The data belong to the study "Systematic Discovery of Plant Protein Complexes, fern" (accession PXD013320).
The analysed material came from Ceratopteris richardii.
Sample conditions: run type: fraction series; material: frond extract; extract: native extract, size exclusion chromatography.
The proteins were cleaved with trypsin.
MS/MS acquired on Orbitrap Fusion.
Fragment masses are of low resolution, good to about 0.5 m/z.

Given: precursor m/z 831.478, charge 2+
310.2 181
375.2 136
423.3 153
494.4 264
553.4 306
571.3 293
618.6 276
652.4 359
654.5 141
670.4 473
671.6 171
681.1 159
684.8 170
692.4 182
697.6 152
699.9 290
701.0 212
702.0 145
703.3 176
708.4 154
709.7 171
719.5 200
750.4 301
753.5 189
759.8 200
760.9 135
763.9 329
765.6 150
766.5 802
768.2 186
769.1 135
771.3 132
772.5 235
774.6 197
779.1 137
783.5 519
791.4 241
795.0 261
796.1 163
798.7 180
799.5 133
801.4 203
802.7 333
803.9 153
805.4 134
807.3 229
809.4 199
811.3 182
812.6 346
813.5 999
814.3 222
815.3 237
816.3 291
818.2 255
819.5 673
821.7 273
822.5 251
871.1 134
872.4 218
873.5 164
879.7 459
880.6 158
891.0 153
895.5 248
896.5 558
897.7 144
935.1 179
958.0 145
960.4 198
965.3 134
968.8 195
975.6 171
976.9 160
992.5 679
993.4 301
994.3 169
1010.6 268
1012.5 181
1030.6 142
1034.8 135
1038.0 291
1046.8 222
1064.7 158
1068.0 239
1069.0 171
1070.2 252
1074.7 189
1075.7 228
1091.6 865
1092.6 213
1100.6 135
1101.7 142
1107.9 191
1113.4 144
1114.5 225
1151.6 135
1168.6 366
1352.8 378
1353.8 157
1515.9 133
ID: DLQTLVILNGTAIYK (0.99)
Mods: none
Chemical formula: C76H128N18O23
Monoisotopic mass: 1660.9400 Da
Intensity explained: 34%
Measured neutral mass: 1660.941 Da
Stretches of unproven order: D1-L5, G10-T11
Assignments:
m/z 310.2: y2
m/z 423.3: y3
m/z 494.4: y4
m/z 652.4: y6
m/z 766.5: y7
m/z 879.7: y8
m/z 992.5: y9
m/z 1091.6: y10
m/z 571.3: b5
m/z 670.4: b6
m/z 783.5: b7
m/z 896.5: b8
m/z 1010.6: b9
m/z 1168.6: b11
m/z 1352.8: b13
m/z 1515.9: b14
m/z 975.6: y9-NH3
m/z 553.4: b5-H2O
m/z 671.6: b6 M+1
m/z 880.6: y8 M+1
m/z 897.7: b8 M+1
m/z 993.4: y9 M+1
m/z 1092.6: y10 M+1
m/z 1353.8: b13 M+1